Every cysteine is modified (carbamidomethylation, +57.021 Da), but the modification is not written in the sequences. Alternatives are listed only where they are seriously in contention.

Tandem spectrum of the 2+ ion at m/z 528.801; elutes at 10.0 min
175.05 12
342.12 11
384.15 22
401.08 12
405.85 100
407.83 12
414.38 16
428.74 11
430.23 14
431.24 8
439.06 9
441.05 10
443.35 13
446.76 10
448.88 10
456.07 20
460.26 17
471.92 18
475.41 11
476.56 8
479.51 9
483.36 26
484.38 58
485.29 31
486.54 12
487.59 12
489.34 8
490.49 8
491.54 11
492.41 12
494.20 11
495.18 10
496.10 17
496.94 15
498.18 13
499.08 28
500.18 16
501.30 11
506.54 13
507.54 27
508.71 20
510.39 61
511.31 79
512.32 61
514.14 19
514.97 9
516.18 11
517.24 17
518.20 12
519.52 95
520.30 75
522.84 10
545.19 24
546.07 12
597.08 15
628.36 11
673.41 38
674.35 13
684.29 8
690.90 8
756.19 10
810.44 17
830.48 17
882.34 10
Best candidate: FVHKDLAAR
How sure: 99%
Also possible: none close
Modifications: none
Calculated mass: 1055.5876 Da
Matched intensity: 25%
Bonds covered: 5 of 8
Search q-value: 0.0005
Order taken from the database: F1-V2, L6-A8
Identified fragments: y7^2 = 405.85, precursor-18^2 = 519.52, y6 = 673.41, y5 = 545.19, b3 = 384.15, y7 = 810.44, y4 = 430.23, y6+i = 674.35, y1 = 175.05

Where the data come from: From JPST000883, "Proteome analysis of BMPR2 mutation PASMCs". The biological material was derived from Mus musculus. Sample conditions: material: pulmonary artery smooth muscle cells; genotype: BMPR2 mutant, PERK conditional knockout; treatment: hypoxia. Digestion: trypsin. The measurements were made on Orbitrap Fusion ETD. Low-resolution MS/MS; allow 0.5 m/z on fragment masses.